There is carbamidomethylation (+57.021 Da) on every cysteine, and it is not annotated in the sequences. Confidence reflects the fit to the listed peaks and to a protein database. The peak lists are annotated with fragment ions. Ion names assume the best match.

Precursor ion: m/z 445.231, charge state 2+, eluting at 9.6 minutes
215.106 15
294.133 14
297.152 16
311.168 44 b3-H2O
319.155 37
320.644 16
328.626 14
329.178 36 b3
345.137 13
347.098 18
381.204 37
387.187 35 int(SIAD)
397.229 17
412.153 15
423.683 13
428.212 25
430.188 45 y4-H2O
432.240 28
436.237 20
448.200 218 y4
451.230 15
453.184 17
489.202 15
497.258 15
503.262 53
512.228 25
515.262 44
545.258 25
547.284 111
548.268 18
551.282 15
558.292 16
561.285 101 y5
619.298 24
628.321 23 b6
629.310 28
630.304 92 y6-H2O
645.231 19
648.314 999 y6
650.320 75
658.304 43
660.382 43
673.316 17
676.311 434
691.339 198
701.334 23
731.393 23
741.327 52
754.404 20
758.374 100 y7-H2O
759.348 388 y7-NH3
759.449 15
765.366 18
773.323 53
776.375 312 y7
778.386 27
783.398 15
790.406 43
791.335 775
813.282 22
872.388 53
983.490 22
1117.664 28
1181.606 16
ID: LQSIADKD
Confidence in the match: 0.99
Modifications: none
Chemical formula: C37H64N10O15
Calculated monoisotopic mass: 888.4553 Da
Bond coverage: 5 of 7
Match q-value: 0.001
Neutral mass: 888.447 Da
Residues whose order the peaks leave open: A5-D6, K7-D8

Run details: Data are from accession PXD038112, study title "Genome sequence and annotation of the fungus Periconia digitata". The sample is from Periconia digitata. Sample details: strain: Y3 (CNCM I-4278); material: mycelium. Digestion: trypsin. Mass spectrometer: timsTOF Pro.